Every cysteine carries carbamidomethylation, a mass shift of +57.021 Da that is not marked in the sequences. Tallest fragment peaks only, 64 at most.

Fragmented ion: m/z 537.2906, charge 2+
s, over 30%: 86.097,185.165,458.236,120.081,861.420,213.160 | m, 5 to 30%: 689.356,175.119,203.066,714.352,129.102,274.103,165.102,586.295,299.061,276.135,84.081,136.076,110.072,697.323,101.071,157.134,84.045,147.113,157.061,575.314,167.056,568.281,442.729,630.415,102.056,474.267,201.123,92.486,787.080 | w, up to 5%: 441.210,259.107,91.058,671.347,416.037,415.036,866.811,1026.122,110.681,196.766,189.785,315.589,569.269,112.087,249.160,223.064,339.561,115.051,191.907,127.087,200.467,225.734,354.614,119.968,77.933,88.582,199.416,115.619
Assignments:
- imm L/I, 86.097
- a2, 185.165
- y4, 458.236
- imm F, 120.081
- y7, 861.420
- b2, 213.160
- y1, 175.119
- y6, 714.352
- y5, 586.295
- int. FQ, 276.135
- y6-NH3, 697.323
- imm Q, 101.071
- imm E-H2O, 84.045
- y5-H2O, 568.281
- imm E, 102.056
- y4-NH3, 441.210
- y5-NH3, 569.269
- imm R-NH3, 112.087
Likeliest peptide: VIFQQPGER
Match probability: 0.99
Mods: none | Theoretical neutral mass: 1072.5665 Da | Precursor mass error: +0.1 ppm | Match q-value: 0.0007
Likely interfering peptide: SDALNTAIDR (2+, m/z 538.27): b2 203.066, b3 274.103, y4 474.267, y5 575.314, y6 689.356

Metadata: Sampled organism(s): Dicentrarchus labrax. The sample: material: liver; time: 85 days of feeding. The proteins underwent trypsin digestion. Instrument for these spectra: Q Exactive.